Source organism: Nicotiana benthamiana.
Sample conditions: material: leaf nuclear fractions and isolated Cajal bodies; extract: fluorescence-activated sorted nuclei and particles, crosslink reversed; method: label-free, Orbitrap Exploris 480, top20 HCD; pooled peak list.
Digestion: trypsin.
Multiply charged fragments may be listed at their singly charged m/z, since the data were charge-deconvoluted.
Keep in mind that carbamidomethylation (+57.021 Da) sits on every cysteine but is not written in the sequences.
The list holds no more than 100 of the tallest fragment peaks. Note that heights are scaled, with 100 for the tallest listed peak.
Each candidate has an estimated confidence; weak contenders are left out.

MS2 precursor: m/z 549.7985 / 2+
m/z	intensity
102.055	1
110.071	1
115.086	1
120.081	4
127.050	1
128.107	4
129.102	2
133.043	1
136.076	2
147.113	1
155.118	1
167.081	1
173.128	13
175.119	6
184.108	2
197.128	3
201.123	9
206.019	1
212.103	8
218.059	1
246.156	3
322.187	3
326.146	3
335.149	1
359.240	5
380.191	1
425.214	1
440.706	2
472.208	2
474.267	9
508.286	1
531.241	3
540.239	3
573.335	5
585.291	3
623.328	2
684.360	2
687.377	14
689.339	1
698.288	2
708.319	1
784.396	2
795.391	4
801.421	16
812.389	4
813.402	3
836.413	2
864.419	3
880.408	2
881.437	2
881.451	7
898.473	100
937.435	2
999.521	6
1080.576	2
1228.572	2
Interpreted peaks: 175.119 (y1 +R); 246.156 (y2 +A); 359.240 (y3 +I); 474.267 (y4 +D); 573.335 (y5 +V); 687.377 (y6 +N); 801.421 (y7 +N); 898.473 (y8 +P); 999.521 (y9 +T); 201.123 (b2 +VT); 784.396 (y7-NH3); 881.451 (y8-NH3); 836.413 (b8-NH3); 173.128 (a2); 184.108 (internal-PN-CO); 212.103 (internal-PN); 326.146 (internal-PNN); 425.214 (internal-PNNV); 540.239 (internal-PNNVD)
Suggested sequence: VTPNNVDIAR
Confidence: 0.99
Elemental formula: C46H79N15O16 | Calculated monoisotopic mass: 1097.5829 Da | Error: -0.4 ppm | Matched intensity: 75% | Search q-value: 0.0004 | Observed mass: 1097.582 Da